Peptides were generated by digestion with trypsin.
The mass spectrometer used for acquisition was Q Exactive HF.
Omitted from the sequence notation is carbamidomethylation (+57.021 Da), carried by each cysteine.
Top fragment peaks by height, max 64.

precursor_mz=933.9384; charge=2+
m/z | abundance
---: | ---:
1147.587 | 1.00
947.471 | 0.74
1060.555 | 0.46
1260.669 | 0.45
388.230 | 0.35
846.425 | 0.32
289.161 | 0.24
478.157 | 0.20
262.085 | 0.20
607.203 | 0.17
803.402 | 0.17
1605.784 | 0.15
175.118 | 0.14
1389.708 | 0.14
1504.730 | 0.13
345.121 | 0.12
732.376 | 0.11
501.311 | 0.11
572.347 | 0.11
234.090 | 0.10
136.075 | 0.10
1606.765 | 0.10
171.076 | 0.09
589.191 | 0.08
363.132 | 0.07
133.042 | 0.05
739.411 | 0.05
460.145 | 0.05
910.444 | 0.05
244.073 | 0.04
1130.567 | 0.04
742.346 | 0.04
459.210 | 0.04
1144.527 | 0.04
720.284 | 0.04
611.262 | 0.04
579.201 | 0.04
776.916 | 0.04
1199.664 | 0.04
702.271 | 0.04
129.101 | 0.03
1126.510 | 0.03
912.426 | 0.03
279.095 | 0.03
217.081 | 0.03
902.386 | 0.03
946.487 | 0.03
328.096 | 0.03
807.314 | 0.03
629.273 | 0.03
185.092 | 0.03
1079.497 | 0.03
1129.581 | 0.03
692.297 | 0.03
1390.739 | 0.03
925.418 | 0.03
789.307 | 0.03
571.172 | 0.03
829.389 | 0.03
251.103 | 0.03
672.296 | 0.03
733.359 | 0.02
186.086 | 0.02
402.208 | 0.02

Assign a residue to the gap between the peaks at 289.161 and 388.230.
Gap: 99.069 | Match: valine (V) | Residue mass: 99.068

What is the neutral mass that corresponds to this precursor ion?
Neutral mass = 2 × (m/z − 1.00728) = 1865.862 Da.

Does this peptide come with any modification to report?
No, none to report.

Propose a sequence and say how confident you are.
CTTDELSLTNCAIVNR
Estimated probability: 99%

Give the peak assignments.
y1 at 175.12 | y2 at 289.16 | y3 at 388.23 | y4 at 501.31 | y5 at 572.35 | y6 at 732.38 | y7 at 846.43 | y8 at 947.47 | y9 at 1060.56 | y10 at 1147.59 | y11 at 1260.67 | y12 at 1389.71 | y13 at 1504.73 | y14 at 1605.78 | y14++ at 803.40 | b2 at 262.09 | b3 at 363.13 | b4 at 478.16 | b5 at 607.20 | b6 at 720.28 | b7 at 807.31 | y7-NH3 at 829.39 | y10-H2O at 1129.58 | y10-NH3 at 1130.57 | b2-H2O at 244.07 | b3-H2O at 345.12 | b4-H2O at 460.15 | b5-H2O at 589.19 | b6-H2O at 702.27 | b7-H2O at 789.31 | b8-H2O at 902.39 | a1 at 133.04 | a2 at 234.09 | parent-NH3++ at 925.42 | TD internal at 217.08 | TDEL internal at 459.21

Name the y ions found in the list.
y1, y2, y3, y4, y5, y6, y7, y8, y9, y10, y11, y12, y13 and y14.

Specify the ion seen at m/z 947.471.
At m/z 947.471: y8, corresponding to the last 8 residues (TNCAIVNR), charge 1+.